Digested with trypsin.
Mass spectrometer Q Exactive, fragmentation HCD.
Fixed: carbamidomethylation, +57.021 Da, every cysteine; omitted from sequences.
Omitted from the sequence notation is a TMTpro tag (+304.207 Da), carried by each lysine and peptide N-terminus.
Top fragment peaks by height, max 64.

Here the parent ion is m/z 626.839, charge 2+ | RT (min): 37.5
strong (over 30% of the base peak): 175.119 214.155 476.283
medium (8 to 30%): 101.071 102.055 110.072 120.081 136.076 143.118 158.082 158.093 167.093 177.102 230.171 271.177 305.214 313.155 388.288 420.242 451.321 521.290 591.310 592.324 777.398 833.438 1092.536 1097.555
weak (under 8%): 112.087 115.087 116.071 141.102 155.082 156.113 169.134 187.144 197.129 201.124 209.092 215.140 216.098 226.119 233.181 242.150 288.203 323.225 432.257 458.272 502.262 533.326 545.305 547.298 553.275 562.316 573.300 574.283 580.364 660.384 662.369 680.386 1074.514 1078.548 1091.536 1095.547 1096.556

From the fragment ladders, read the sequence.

Precursor: m/z 626.839; charge: 2+; neutral mass: 1251.663 Da.

In the y series, reading runs from the C-terminus and begins at water plus a proton (19.018):
y1 175.119: +156.101 = R
y2 288.203: +113.084 = L/I
y4 476.283: +188.080 = a gap that may be G + M, or S + T (this step gives no order)
y5 591.310: +115.027 = D
y7 833.438: +242.128 = a gap that may be E + L/I (this step gives no order)
Remainder from the last y ion to MH+: 419.23 = D with the terminal +304.21

b fragments, read from the N-terminus, starting with one proton (1.007):
b1 420.242: +419.235 = D with the terminal +304.21
b2 533.326: +113.084 = L/I
b3 662.369: +129.043 = E
b4 777.398: +115.029 = D

Sequence with mass gaps: DLED<gap 188.080>LR. Mass does not tell L from I, so L stands for either.

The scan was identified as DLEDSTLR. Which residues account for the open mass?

Gap 188.080 -> ST (188.080)
Peptide mass: 1251.663 Da (calculated).

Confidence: high, 99%
Fragment matches: y4 at 476.283; y1 at 175.119; y5 at 591.310; y7 at 833.438; y1-NH3 at 158.093; tag ion at 305.214; b1 at 420.242; imm E at 102.055; b4 at 777.398; y2-NH3 at 271.177; imm R-NH3 at 112.087; b3 at 662.369; b2 at 533.326; y5-H2O at 573.300; y4-H2O at 458.272; y2 at 288.203; y5-NH3 at 574.283